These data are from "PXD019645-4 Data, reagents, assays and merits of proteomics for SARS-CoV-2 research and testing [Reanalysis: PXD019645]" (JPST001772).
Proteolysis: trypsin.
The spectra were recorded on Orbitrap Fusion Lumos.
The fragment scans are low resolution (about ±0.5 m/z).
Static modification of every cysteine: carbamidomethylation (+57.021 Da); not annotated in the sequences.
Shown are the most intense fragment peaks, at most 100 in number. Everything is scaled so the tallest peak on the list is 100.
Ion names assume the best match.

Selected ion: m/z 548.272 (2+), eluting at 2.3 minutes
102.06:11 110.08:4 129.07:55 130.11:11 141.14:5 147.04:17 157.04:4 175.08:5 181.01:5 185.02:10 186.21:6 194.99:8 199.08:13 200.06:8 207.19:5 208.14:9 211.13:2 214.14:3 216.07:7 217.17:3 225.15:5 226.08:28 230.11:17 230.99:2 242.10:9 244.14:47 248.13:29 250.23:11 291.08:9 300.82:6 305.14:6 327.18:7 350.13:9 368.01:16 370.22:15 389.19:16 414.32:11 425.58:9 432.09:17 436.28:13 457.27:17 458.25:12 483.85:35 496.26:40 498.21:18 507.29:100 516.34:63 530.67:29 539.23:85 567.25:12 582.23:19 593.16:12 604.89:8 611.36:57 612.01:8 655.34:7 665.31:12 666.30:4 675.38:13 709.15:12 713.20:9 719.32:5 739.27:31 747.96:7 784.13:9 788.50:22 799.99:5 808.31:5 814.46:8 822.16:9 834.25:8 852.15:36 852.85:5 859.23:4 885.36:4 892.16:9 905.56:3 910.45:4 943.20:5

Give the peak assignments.
147.04  y1 +K
248.13  y2 +T
496.26  y4 +TM(+15.99)
611.36  y5 +D
739.27  y6 +K
370.22  y6^2+
852.15  y7 +L
483.85  y8^2+ +N
244.14  b2 +EN
129.07  y1-H2O
230.11  y2-H2O
593.16  y5-H2O
226.08  b2-H2O
582.23  b5-H2O
102.06  a1
216.07  a2
539.23  precursor-H2O^2+

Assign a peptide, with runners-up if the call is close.
* ENLKDTM(+15.99)TK [confident]

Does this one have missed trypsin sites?
Missed sites: 1, after K4.

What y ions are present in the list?
y1, y2, y4, y5, y6, y7 and y8.

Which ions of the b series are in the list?
b2.

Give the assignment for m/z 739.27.
m/z 739.27 represents y6, namely the last 6 residues (KDTMTK), charge 1+.